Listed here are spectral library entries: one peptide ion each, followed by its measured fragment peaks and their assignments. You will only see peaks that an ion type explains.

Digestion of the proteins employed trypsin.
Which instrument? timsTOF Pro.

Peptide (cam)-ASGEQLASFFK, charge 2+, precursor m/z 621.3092
(255.105, 43) [b3-H2O]
(273.121, 53) [b3]
(294.178, 47) [y2]
(374.164, 89) [a4]
(402.156, 125) [b4]
(441.242, 102) [y3]
(453.207, 38) [int(ASFF)]
(528.278, 230) [y4]
(530.227, 59) [b5]
(548.773, 43) [y10-NH3^2]
(599.318, 322) [y5]
(626.277, 109) [b6-NH3]
(643.303, 158) [b6]
(712.398, 346) [y6]
(714.334, 237) [b7]
(801.363, 100) [b8]
(823.421, 222) [y7-NH3]
(840.454, 324) [y7]
(951.476, 46) [y8-H2O]
(969.483, 263) [y8]
(1008.493, 87) [y9-H2O]
(1026.516, 999) [y9]
(1096.528, 85) [y10-NH3]
(1113.544, 636) [y10]
Confidence: 90%

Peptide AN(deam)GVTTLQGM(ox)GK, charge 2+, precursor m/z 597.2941
(216.101, 71) [a3]
(408.194, 278) [y4]
(444.213, 68) [b5]
(472.249, 148) [y5-CH4SO]
(527.246, 114) [b6-H2O]
(528.234, 60) [b6-NH3]
(536.248, 236) [y5]
(545.251, 86) [b6]
(649.332, 614) [y6]
(686.381, 87) [y7-CH4SO]
(750.370, 528) [y7]
(787.427, 323) [y8-CH4SO]
(833.414, 133) [y8-H2O]
(851.424, 999) [y8]
(990.462, 82) [b10]
(1007.516, 348) [y10]
(1193.575, 537) [precursor]
Confidence: 98%

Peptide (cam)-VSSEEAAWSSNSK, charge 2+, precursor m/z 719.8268
(331.162, 105) [b3]
(432.209, 62) [a4]
(460.202, 259) [b4]
(522.245, 38) [y5]
(589.244, 271) [b5]
(660.286, 351) [b6]
(708.325, 248) [y6]
(713.304, 78) [b7-H2O]
(731.311, 153) [b7]
(779.362, 260) [y7]
(850.401, 460) [y8]
(962.423, 55) [y9-NH3]
(979.448, 355) [y9]
(1004.416, 167) [b9]
(1108.505, 111) [y10]
(1195.523, 737) [y11]
(1264.533, 159) [y12-H2O]
(1282.546, 166) [y12]
(1438.638, 999) [precursor]
Confidence: 90%

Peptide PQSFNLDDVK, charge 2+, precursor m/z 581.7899
(246.183, 113) [y2]
(572.775, 173) [precursor-H2O^2]
(574.262, 663) [b5]
(685.350, 149) [y6-H2O]
(687.350, 127) [b6]
(703.367, 194) [y6]
(802.368, 280) [b7]
(900.391, 95) [b8-NH3]
(917.398, 84) [b8]
(937.454, 999) [y8]
(1047.520, 463) [y9-H2O]
(1065.517, 172) [y9]
Confidence: 99%